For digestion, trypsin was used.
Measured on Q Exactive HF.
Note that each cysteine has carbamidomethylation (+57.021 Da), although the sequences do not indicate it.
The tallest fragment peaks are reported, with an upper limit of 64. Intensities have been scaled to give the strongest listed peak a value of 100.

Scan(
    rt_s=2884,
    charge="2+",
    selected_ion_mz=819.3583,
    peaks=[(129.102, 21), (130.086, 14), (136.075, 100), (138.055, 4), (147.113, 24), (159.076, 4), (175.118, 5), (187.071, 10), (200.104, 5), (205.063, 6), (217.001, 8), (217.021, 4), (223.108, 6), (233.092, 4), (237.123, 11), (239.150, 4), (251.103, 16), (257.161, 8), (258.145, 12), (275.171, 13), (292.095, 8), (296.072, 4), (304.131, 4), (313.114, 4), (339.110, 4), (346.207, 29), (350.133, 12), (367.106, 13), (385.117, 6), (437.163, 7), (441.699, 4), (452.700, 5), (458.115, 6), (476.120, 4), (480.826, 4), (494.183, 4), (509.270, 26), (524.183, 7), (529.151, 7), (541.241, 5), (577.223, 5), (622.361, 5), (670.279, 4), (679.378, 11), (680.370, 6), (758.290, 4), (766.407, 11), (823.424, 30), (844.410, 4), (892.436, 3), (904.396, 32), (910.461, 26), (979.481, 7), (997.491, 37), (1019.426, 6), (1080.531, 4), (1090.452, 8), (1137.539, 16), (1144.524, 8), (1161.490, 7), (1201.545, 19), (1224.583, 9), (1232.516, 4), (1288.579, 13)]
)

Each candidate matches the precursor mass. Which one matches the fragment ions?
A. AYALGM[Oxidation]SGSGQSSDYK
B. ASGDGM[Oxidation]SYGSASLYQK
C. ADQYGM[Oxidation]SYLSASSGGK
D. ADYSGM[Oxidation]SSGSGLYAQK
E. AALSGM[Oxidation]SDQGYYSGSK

(D)
Matched fragment ions of the b and y series: 1 for A, 3 for B, 2 for C, 17 for D and 1 for E.

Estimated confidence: almost certain
What each peak is: 147.113 (y1); 275.171 (y2); 346.207 (y3); 509.270 (y4); 622.361 (y5); 679.378 (y6); 766.407 (y7); 823.424 (y8); 910.461 (y9); 997.491 (y10); 1144.524 (y11); 1201.545 (y12); 1288.579 (y13); 187.071 (b2); 350.133 (b3); 437.163 (b4); 494.183 (b5); 129.102 (y1-H2O); 130.086 (y1-NH3); 257.161 (y2-H2O); 258.145 (y2-NH3); 892.436 (y9-H2O); 979.481 (y10-H2O); 1080.531 (y11-CH4SO); 1224.583 (y13-CH4SO); 577.223 (b6-CH4SO); 159.076 (a2); 200.104 (internal AQ); 205.063 (internal GM[Oxidation]); 223.108 (internal YS-CO); 233.092 (internal YS-H2O); 251.103 (internal YS); 292.095 (internal SGM[Oxidation]); 136.075 (immonium Y)